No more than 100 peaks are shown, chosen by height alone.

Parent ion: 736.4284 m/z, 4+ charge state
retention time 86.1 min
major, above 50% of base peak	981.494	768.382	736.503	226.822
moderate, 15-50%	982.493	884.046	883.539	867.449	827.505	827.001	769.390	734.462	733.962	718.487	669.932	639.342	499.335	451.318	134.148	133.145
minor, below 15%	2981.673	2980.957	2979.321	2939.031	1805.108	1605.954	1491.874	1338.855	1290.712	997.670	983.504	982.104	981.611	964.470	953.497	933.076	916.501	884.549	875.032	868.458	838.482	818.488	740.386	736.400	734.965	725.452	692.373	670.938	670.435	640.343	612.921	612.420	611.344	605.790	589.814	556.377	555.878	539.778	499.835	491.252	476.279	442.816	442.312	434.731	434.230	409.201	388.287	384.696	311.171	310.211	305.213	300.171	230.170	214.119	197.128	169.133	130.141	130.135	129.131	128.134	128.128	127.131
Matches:
#1 (+304.21)-GNYEVNPVLWQDLLNK(+304.21)K(+304.21) (prob. 0.99)
Mods: a TMTpro tag on the N-terminus, a TMTpro tag on K16 and a TMTpro tag on K17
Elemental formula: C117[13C]21H219N27[15N]6O36
Precursor mass error: -0.1 ppm
Explained intensity: 70%
Cleavages seen: 15 of 16
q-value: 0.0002
Protein match: Putative soluble lytic transglycosylase (mltE, Q6MNV6)
Protein's organism: Bdellovibrio bacteriovorus
Order taken from the database: G1-N2
Peaks accounted for:
ion	m/z
y(1)	451.318
y(2) 2+	442.312
y(3)	997.670
y(3) 2+	499.335
y(4) 2+	555.878
y(5) 2+	612.420
y(6)	1338.855
y(6) 2+	669.932
y(7) 2+	733.962
y(8) 2+	827.001
y(9) 2+	883.539
y(10) 2+	933.076
y(11) 2+	981.611
b(2)	476.279
b(3)	639.342
b(4)	768.382
b(5)	867.449
b(6)	981.494
y(7)-NH3 2+	725.452
y(8)-NH3 2+	818.488
y(9)-NH3 2+	875.032
b(6)-NH3	964.470
a(3)	611.344
a(4)	740.386
a(6)	953.497
PV-CO internal	169.133
PV internal	197.128
VN internal	214.119
LW internal	300.171
PVL internal	310.211
VNP internal	311.171
tag ion	305.213
reporter	127.131
reporter	128.128
reporter	128.134
reporter	129.131
reporter	130.135
reporter	130.141
reporter	133.145
reporter	134.148
y(2) 2+ iso1	442.816
y(3) 2+ iso1	499.835
y(4) 2+ iso1	556.377
y(5) 2+ iso1	612.921
b(3) iso1	640.343
y(6) 2+ iso1	670.435
y(6) 2+ iso2	670.938
y(7) 2+ iso1	734.462
y(7) 2+ iso2	734.965
b(4) iso1	769.390
y(8) 2+ iso1	827.505
b(5) iso1	868.458
y(9) 2+ iso1	884.046
y(9) 2+ iso2	884.549
y(11) 2+ iso1	982.104
b(6) iso1	982.493
b(6) iso2	983.504

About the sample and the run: Species of origin: Bdellovibrio bacteriovorus HD100. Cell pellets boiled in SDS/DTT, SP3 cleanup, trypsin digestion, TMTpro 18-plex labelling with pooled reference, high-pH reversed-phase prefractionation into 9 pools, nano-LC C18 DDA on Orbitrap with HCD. Experimental condition: strain: HD100 and K-12 MG1655; material: cell pellet; genotype: wild type; medium: Ca/HEPES buffer. Protease: trypsin. Recorded on Orbitrap Fusion Lumos.